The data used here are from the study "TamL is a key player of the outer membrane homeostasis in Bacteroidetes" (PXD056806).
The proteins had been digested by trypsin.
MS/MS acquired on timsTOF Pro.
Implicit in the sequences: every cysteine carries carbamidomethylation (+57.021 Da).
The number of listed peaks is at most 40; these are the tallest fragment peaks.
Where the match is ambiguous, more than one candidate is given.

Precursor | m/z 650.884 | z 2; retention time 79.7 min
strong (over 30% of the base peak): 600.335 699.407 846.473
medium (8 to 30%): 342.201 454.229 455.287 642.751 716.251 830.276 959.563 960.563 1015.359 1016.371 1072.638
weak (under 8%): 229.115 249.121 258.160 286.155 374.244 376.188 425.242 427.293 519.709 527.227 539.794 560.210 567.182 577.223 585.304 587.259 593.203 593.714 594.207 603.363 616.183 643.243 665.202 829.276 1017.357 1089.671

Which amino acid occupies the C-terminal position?
Lysine, K.

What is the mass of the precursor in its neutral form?
M = (m/z − 1.00728) × 2 = 1299.753 Da.

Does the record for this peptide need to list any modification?
No reportable modification.

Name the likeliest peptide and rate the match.
1. DILLFVPDLQK (99%)

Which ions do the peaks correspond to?
229.115 = b2; 342.201 = b3; 374.244 = internal-LLF; 425.242 = internal-VPDL; 427.293 = a4; 454.229 = internal-PDLQ; 455.287 = b4; 600.335 = y5; 699.407 = y6; 846.473 = y7; 959.563 = y8; 1072.638 = y9

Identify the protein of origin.
Translocation and assembly module TamB C-terminal domain-containing protein (BKM63_10600, A0A1J7C8R5), residues 455 to 465.